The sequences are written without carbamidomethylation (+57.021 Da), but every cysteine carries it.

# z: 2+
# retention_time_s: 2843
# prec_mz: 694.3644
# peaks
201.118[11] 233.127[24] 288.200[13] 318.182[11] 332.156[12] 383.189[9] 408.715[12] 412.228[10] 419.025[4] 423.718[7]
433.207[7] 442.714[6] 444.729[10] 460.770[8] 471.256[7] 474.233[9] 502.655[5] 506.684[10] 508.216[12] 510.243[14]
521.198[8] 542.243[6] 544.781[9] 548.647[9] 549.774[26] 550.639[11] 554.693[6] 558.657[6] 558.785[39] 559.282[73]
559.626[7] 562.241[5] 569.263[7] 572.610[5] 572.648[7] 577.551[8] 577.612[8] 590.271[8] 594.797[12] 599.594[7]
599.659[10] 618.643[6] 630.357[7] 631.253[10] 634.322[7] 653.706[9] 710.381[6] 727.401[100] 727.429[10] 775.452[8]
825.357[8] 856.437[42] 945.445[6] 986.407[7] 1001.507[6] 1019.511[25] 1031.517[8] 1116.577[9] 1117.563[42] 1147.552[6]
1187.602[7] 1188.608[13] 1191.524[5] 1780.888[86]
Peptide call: VTAPYEPVDQLR (99%)
Formula: C62H98N16O20; Theoretical neutral mass: 1386.7143 Da; Precursor error: -0.1 ppm; Protein match: Zonadhesin (ZAN, A0AAA9TEG3); Position in protein: 2320-2331; Organism: Bos taurus; Stretches of unproven order: V1-T2, V8-Q10, L11-R12
Interpreted peaks:
- 727.40: y6
- 856.44: y7
- 558.79: y9²⁺
- 549.77: y9-H2O²⁺
- 1019.51: y8
- 288.20: y2
- 332.16: int APY
- 1116.58: y9
- 1187.60: y10
- 433.21: int TAPY
- 630.36: y5
- 710.38: y6-NH3
- 1001.51: y8-H2O

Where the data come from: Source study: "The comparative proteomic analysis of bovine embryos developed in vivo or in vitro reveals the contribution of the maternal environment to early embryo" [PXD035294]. The sample analysed here came from Bos taurus. Peptides were produced with trypsin as the protease. Analysis was carried out on timsTOF.